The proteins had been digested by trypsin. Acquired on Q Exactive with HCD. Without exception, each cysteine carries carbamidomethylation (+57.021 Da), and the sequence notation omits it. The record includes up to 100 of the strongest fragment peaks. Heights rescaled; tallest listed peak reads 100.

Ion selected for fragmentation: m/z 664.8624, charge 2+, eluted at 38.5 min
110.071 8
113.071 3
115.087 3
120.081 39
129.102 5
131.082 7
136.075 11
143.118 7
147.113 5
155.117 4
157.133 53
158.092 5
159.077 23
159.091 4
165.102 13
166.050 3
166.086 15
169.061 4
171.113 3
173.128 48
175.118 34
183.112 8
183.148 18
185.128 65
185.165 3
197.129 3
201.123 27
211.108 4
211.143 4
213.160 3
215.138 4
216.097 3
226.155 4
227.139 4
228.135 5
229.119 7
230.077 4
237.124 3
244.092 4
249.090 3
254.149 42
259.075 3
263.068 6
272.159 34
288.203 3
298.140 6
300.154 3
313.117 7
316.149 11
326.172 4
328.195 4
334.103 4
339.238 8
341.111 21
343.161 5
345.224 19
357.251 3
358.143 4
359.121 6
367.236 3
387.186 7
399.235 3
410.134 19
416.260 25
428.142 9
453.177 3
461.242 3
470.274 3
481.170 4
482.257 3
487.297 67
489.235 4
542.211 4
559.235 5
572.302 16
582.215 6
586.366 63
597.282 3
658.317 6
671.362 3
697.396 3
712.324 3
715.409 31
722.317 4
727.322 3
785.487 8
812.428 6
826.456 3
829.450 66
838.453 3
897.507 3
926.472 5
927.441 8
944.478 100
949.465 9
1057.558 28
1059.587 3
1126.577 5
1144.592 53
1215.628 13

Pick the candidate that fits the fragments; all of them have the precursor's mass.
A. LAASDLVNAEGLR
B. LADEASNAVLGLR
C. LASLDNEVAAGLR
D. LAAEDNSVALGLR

Answer: C
b and y ions matched in the spectrum: 6 for A, 7 for B, 14 for C and 6 for D.

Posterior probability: 0.99
Fragment assignments:
175.118 y1 +R
288.203 y2 +L
345.224 y3 +G
416.260 y4 +A
487.297 y5 +A
586.366 y6 +V
715.409 y7 +E
829.450 y8 +N
944.478 y9 +D
1057.558 y10 +L
1144.592 y11 +S
1215.628 y12 +A
185.128 b2 +LA
272.159 b3 +S
158.092 y1-NH3
328.195 y3-NH3
399.235 y4-NH3
470.274 y5-NH3
697.396 y7-H2O
812.428 y8-NH3
926.472 y9-H2O
1126.577 y11-H2O
254.149 b3-H2O
367.236 b4-H2O
482.257 b5-H2O
597.282 b6-NH3
157.133 a2
131.082 internal-AS-CO
143.118 internal-VA-CO
159.077 internal-AS
171.113 internal-VA
173.128 internal-SL-CO
183.112 internal-SL-H2O
201.123 internal-SL
216.097 internal-NE-CO
229.119 internal-LD
230.077 internal-DN
244.092 internal-NE
298.140 internal-SLD-H2O
300.154 internal-EVA
316.149 internal-SLD
343.161 internal-LDN
359.121 internal-DNE
387.186 internal-ASLD